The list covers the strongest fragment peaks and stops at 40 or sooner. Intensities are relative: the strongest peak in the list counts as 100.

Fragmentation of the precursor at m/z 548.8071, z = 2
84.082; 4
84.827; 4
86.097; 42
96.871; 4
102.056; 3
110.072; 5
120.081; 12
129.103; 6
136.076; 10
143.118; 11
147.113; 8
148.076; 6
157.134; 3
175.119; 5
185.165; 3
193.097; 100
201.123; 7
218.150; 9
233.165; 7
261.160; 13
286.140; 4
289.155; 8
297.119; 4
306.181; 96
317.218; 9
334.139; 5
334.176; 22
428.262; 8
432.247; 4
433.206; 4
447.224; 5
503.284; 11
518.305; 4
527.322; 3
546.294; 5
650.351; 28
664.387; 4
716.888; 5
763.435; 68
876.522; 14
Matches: {"[+57.0215]-YLLFADVAK": "85%"}
Modified residues: carbamidomethylation on the N-terminus; Monoisotopic mass: 1095.5964 Da; Precursor mass error: +2.9 ppm; Explained intensity: 85%; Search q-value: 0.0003; Observed mass: 1095.600 Da
Annotation:
84.082  immonium K-NH3
86.097  immonium L/I
120.081  immonium F
129.103  y1-H2O
136.076  immonium Y
147.113  y1
193.097  a1
201.123  y2-NH3
218.150  y2
233.165  LF-CO internal
261.160  LF internal
286.140  ADV internal
306.181  a2
317.218  y3
334.139  FAD internal
334.176  b2
432.247  y4
433.206  FADV internal
447.224  LFAD internal
503.284  y5
650.351  y6
763.435  y7
876.522  y8

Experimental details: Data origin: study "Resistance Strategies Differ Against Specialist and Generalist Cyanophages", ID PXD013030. Conditions of this sample: organism: Synechococcus; treatment: cyanophage infection. For digestion, trypsin was used. Peptides were fragmented with HCD and the spectra were recorded on Q Exactive.